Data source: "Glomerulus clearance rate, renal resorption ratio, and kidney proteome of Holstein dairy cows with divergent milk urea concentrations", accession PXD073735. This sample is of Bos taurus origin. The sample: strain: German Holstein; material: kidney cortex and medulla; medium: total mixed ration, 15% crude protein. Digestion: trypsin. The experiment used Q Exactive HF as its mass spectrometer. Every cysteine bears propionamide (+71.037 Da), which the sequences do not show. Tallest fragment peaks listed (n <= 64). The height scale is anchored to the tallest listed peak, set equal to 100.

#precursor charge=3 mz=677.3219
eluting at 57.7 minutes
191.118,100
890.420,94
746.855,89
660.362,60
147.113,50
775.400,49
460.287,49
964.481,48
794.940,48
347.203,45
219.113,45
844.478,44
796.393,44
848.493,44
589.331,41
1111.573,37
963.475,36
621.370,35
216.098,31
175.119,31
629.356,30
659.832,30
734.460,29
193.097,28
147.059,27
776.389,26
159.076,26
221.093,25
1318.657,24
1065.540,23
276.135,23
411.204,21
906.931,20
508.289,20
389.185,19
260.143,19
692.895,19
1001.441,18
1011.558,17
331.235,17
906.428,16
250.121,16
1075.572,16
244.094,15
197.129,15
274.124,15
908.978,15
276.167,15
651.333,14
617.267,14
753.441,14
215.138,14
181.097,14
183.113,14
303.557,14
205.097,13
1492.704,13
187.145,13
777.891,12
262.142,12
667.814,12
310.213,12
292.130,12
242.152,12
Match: AFGYVCGGEGQHQFFAIK (confident, 99%)
PTMs: only the fixed ones
Formula: C94H132N24O25S
Error: -3.8 ppm
Bonds covered: 8 of 17
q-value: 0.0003
Protein: DAB adaptor protein 2 (DAB2, F1N371)
Residues the ladder does not order: A1-F2, G7-E9, G10-F15, A16-I17
Explained peaks:
191.118: a2
746.855: y13++
147.113: y1
219.113: b2
796.393: y14++
659.832: y12++
1318.657: y12
276.135: b3
906.931: y16++ 13C
331.235: y3
906.428: y16++
1075.572: y9
244.094: GGE internal
1492.704: y13
Apparently also in the isolation window: SAIVHLINYQDDAELATR/3 at m/z 677.02, with b2 159.076, y1 175.119, y2 276.167, y3 347.203, y4 460.287, b5 508.289, y5 589.331, b6 621.370, b7 734.460, y7 775.400, y8 890.420, b9 1011.558